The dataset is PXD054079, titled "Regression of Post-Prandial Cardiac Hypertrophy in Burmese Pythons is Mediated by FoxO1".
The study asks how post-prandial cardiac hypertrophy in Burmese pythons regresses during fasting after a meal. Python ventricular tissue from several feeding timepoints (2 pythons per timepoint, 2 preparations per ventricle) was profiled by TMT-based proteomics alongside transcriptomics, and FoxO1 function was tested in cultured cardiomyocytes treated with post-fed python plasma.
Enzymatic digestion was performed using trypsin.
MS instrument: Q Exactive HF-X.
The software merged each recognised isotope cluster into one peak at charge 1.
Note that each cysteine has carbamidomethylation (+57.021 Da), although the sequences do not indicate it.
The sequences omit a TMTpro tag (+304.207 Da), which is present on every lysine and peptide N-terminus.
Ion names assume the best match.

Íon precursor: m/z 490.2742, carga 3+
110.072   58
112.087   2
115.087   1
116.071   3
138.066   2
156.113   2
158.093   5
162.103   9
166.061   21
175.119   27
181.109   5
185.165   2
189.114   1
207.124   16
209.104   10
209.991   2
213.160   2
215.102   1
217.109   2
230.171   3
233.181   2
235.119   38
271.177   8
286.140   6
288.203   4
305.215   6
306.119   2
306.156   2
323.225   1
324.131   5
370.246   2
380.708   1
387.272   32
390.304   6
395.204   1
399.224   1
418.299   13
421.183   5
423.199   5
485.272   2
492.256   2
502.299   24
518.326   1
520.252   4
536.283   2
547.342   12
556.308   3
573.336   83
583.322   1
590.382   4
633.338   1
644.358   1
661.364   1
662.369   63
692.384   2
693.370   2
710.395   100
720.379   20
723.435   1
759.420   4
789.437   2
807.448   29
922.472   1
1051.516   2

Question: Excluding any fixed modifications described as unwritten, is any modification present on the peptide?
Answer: Nope.

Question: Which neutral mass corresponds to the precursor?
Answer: By the relation M = (m/z − 1.00728) × 3, M is 1467.801 Da.

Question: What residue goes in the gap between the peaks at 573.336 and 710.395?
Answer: The gap comes to 137.059. The residue that fits is histidine (H), residue mass 137.059.

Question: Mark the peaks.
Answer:
- 175.12: y1 +R
- 288.20: y2 +I
- 387.27: y3 +V
- 502.30: y4 +D
- 573.34: y5 +A
- 710.40: y6 +H
- 807.45: y7 +P
- 922.47: y8 +D
- 1051.52: y9 +E
- 418.30: b1 +L
- 547.34: b2 +E
- 662.37: b3 +D
- 759.42: b4 +P
- 158.09: y1-NH3
- 271.18: y2-NH3
- 370.25: y3-NH3
- 485.27: y4-NH3
- 556.31: y5-NH3
- 692.38: y6-H2O
- 693.37: y6-NH3
- 789.44: y7-H2O
- 644.36: b3-H2O
- 390.30: a1
- 181.11: internal-HA-CO
- 185.17: internal-VI-CO
- 207.12: internal-PH-CO
- 209.10: internal-HA
- 213.16: internal-VI
- 215.10: internal-DV
- 235.12: internal-PH
- 286.14: internal-ADV
- 306.16: internal-PHA
- 324.13: internal-HAD
- 399.22: internal-ADVI
- 421.18: internal-DPHA
- 423.20: internal-HADV
- 520.25: internal-PHADV
- 633.34: internal-PHADVI
- 110.07: imm H
- 112.09: imm R-NH3
- 305.22: whole tag

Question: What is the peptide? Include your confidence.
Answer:
1. LEDPHADVIR (prob. 0.99)

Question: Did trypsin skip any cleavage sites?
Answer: Count: 0.

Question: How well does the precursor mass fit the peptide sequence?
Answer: Error in ppm: +0.1 (calculated m/z 490.2742).